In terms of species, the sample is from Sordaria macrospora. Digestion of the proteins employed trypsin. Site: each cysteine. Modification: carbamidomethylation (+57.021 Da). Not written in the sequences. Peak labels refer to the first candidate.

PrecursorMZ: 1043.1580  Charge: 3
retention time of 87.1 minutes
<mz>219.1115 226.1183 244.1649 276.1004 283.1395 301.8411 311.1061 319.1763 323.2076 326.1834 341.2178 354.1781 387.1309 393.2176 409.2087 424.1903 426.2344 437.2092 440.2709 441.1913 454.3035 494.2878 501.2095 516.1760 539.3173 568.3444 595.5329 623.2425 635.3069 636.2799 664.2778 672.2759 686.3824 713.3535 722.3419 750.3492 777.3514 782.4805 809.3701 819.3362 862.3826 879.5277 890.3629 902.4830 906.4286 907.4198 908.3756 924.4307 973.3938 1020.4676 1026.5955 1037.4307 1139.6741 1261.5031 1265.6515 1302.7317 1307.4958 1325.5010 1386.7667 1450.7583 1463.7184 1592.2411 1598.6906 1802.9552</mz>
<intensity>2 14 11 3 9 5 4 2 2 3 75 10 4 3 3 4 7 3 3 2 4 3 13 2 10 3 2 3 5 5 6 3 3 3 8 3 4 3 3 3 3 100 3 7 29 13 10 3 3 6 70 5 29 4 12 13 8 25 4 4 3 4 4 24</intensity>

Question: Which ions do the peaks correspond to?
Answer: 879.5277 y8, 341.2178 y3, 1026.5955 y9, 1139.6741 y10, 1325.5010 b12, 1802.9552 y16, 226.1183 internal-PQ, 501.2095 internal-PQGAM[Oxidation], 1302.7317 y11, 244.1649 y2, 908.3756 b8, 354.1781 internal-GAPQ, 539.3173 internal-PTINL, 283.1395 internal-PQG, 1307.4958 b12-H2O, 426.2344 internal-PTIN, 664.2778 internal-PQGAM[Oxidation]Y, 1037.4307 b9, 424.1903 internal-M[Oxidation]YL, 311.1061 internal-M[Oxidation]Y, 454.3035 y4, 890.3629 b8-H2O, 623.2425 b5, 782.4805 y7, 440.2709 y8^2+, 568.3444 y5, 276.1004 internal-QM[Oxidation], 219.1115 b2, 323.2076 y3-H2O

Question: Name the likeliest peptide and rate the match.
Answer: AFEQM[Oxidation]EGVECGAPQGAM[Oxidation]YLFPTINLPPK
Estimated confidence: 99%
Alternatives: none

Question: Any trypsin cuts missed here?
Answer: Zero.